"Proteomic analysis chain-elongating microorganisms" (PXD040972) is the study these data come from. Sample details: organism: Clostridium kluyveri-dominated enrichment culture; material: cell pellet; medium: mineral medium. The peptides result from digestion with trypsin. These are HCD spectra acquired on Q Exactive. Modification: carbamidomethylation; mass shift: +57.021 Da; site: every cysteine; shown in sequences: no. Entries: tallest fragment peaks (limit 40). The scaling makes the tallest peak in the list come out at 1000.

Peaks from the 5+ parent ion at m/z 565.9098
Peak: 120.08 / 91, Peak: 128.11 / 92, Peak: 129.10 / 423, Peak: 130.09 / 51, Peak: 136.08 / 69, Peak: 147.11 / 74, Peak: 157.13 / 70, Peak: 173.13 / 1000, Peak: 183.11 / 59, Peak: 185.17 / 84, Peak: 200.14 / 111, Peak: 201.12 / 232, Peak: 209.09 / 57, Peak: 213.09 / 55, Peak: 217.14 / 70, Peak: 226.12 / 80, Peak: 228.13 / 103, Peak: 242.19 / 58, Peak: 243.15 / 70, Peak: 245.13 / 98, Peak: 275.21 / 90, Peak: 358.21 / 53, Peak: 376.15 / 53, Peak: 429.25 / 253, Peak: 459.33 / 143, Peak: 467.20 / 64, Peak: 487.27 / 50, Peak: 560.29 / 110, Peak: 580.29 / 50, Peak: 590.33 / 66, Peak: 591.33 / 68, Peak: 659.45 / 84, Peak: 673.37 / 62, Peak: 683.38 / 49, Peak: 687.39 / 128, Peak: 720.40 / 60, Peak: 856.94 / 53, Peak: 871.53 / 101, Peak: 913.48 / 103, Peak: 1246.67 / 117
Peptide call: SINKPFITVLNSQHPYDPDTVALKK (highly likely)
PTMs: none
Elemental formula: C129H205N33O38
Calculated mass: 2824.5123 Da
Mass error: +0.1 ppm
Measured neutral mass: 2824.513 Da
What each peak is: y1 147.11, y2 275.21, y4 459.33, y6 659.45, y8 871.53, y11 1246.67, y15++ 856.94, y16++ 913.48, b2 201.12, b6 687.39, y1-H2O 129.10, y1-NH3 130.09, b2-H2O 183.11, a2 173.13, internal-IN-CO 200.14, internal-DP 213.09, internal-PF-CO 217.14, internal-IN 228.13, internal-LK 242.19, internal-NK 243.15, internal-PF 245.13, internal-PFI 358.21, internal-PYD 376.15, internal-NSQH 467.20, internal-NKPF 487.27, imm(F) 120.08, imm(Y) 136.08